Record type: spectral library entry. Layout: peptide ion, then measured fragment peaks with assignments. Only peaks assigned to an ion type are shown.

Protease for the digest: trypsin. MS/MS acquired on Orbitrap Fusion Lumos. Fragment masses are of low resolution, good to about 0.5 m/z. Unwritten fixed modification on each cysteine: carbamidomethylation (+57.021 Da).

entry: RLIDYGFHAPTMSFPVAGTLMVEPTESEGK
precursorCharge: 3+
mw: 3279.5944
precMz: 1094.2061
mz_array: [110.1, 120.0, 129.0, 136.1, 147.2, 186.1, 204.1, 383.3, 420.2, 498.3, 501.9, 532.2, 537.3, 636.3, 747.4, 865.5, 867.6, 876.4, 1002.5, 1073.5, 1106.5]
intensity_array: [33, 26, 32, 48, 27, 33, 37, 31, 28, 46, 94, 30, 39, 41, 100, 34, 30, 27, 34, 84, 25]
assignment: ["Imm-H", "Imm-F", "a(1) or y(1)-H2O", "Imm-Y", "y(1)", "y(2)-H2O", "y(2)", "b(3)", "y(4)", "b(4)", "b(8)++", "y(5)-NH3", "b(9)++", "b(11)++", "y(7)", "b(7)", "b(15)++", "y(8)", "b(8)", "b(9)", "y(10)"]
Assignment confidence: 0.98

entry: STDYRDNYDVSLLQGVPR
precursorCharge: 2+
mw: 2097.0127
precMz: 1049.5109
mz_array: [136.1, 157.2, 175.1, 254.2, 255.2, 272.3, 286.1, 304.2, 371.4, 428.4, 556.4, 623.4, 669.6, 738.4, 869.7, 870.5, 898.5, 968.6, 1083.6, 1130.5, 1131.5]
intensity_array: [3, 4, 15, 2, 16, 15, 3, 5, 3, 7, 5, 3, 4, 6, 7, 3, 100, 9, 3, 7, 5]
assignment: ["Imm-Y", "y(1)-H2O", "y(1)", "y(2)-H2O", "y(2)-NH3", "y(2)", "b(3)-H2O", "b(3)", "y(3)", "y(4)", "y(5)", "b(5)", "y(6)", "b(6)", "y(8)", "y(8) isotope", "y(15)++", "y(9)", "y(10)", "b(9)", "b(9) isotope"]
Assignment confidence: 0.99

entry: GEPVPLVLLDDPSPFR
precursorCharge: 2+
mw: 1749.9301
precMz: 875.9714
mz_array: [120.1, 159.1, 169.1, 175.2, 187.1, 256.2, 284.1, 355.2, 383.2, 402.2, 419.4, 452.3, 506.4, 593.3, 603.3, 604.3, 664.3, 685.0, 692.4, 700.4, 718.4, 805.5, 833.5, 834.4, 946.5, 947.5, 1059.6, 1060.5, 1158.5, 1159.5, 1271.6, 1368.7, 1369.6]
intensity_array: [8, 7, 59, 10, 13, 6, 48, 14, 15, 4, 6, 3, 7, 6, 100, 10, 4, 31, 5, 3, 20, 4, 21, 3, 27, 4, 39, 7, 23, 4, 3, 54, 11]
assignment: ["Imm-F", "a(2)", "b(2)-H2O", "y(1)", "b(2)", "a(3)", "b(3)", "a(4)", "b(4)", "y(3)-NH3", "y(3)", "a(5)", "y(4)", "b(6)", "y(5)", "y(5) isotope", "a(7)", "y(12)++", "b(7)", "y(6)-H2O", "y(6)", "b(8)", "y(7)", "y(7) isotope", "y(8)", "y(8) isotope", "y(9)", "y(9) isotope", "y(10)", "y(10) isotope", "y(11)", "y(12)", "y(12) isotope"]
Assignment confidence: 0.99

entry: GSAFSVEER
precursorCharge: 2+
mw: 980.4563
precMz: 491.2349
mz_array: [117.1, 120.1, 127.1, 145.1, 158.1, 175.1, 198.1, 216.2, 287.1, 304.2, 363.2, 433.2, 482.4, 532.3, 619.3, 620.3, 748.4, 766.4, 767.4, 837.4]
intensity_array: [5, 39, 4, 8, 4, 24, 44, 10, 4, 18, 4, 17, 15, 27, 100, 5, 5, 56, 5, 17]
assignment: ["a(2)", "Imm-F", "b(2)-H2O", "b(2)", "y(1)-NH3", "y(1)", "b(3)-H2O", "b(3)", "y(2)-NH3", "y(2)", "b(4)", "y(3)", "precursor-H2O++", "y(4)", "y(5)", "y(5) isotope", "y(6)-H2O", "y(6)", "y(6) isotope", "y(7)"]
Assignment confidence: 0.99